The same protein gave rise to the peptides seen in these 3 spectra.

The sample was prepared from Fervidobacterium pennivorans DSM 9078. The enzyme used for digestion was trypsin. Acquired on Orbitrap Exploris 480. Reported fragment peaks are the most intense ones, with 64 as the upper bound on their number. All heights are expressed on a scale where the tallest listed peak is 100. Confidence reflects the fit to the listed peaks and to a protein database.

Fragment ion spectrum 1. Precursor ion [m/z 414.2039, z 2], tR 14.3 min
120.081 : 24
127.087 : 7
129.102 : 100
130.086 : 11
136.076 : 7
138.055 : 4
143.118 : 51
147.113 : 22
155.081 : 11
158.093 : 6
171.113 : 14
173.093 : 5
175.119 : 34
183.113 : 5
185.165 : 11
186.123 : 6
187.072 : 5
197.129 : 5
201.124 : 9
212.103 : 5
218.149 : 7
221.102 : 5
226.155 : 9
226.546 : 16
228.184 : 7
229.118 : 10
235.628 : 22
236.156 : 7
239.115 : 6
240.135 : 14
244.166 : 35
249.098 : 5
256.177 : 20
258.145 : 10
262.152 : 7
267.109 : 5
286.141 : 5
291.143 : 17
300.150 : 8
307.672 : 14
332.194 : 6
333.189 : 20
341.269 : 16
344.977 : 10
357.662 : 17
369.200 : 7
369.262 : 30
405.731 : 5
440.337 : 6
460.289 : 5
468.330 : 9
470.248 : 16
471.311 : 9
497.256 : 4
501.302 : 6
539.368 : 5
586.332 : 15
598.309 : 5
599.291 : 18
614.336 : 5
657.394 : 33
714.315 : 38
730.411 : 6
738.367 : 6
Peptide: IDEHASR
Probability: 0.99
Identified fragments: 158.093 y1-NH3; 175.119 y1; 201.124 a2; 229.118 b2; 235.628 y4^2; 262.152 y2; 291.143 y5-H2O^2; 300.150 y5^2; 333.189 y3; 357.662 y6^2; 470.248 y4; 599.291 y5; 714.315 y6

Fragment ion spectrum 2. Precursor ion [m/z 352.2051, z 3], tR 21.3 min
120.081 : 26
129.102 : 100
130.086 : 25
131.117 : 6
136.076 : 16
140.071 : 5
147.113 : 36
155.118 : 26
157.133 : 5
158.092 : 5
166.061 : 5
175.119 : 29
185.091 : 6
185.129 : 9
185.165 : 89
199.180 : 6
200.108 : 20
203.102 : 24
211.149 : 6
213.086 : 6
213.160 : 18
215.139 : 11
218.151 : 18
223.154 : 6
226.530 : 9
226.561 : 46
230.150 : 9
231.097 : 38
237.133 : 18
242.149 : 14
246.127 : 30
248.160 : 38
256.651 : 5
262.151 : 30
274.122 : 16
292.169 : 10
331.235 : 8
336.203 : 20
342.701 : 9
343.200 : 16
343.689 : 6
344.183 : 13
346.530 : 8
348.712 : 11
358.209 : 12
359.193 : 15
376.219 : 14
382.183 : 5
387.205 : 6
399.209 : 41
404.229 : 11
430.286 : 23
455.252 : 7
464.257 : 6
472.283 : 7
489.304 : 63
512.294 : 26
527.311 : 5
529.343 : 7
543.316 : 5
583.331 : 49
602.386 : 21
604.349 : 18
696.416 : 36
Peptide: KTEIALHSR
Probability: 0.99
Identified fragments: 158.092 y1-NH3; 175.119 y1; 200.108 y3^2; 230.150 b2; 256.651 y4^2; 262.151 y2; 292.169 y5^2; 344.183 internal TEI; 346.530 precursor-NH3^3; 348.712 y6^2; 359.193 b3; 382.183 y3-NH3; 399.209 y3; 404.229 y7-H2O^2; 455.252 b4-NH3; 512.294 y4; 543.316 b5; 583.331 y5; 696.416 y6

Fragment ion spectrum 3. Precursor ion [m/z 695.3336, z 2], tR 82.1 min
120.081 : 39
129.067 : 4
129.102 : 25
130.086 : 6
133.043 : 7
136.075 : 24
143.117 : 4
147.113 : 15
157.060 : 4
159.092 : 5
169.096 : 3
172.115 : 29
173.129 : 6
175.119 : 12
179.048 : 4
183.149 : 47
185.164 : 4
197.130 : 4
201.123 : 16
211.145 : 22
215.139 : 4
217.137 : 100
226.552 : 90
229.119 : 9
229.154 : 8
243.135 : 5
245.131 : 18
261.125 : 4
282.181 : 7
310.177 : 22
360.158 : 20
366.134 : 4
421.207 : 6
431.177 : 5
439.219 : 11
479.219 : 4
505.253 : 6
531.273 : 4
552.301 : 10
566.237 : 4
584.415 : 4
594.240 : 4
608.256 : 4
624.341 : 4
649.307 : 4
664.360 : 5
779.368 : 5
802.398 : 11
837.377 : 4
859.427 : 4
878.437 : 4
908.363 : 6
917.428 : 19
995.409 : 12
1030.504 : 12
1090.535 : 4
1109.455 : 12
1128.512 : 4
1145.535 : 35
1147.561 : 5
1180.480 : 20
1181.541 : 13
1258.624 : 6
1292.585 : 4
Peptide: MIDIDSYIEYK
Probability: 0.99
Identified fragments: 129.102 y1-H2O; 130.086 y1-NH3; 136.075 imm(Y); 147.113 y1; 217.137 a2; 245.131 b2; 310.177 y2; 360.158 b3; 421.207 y3-H2O; 431.177 internal DIDS; 439.219 y3; 552.301 y4; 802.398 y6; 917.428 y7; 1030.504 y8; 1128.512 y9-NH3; 1145.535 y9; 1258.624 y10

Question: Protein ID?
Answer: CotH protein (Ferpe_1819, H9UEC7).

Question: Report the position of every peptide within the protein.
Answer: MIDIDSYIEYK (349-359), IDEHASR (470-476), KTEIALHSR (478-486).

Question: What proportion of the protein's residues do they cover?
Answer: A total of 27 of 526 residues (5%).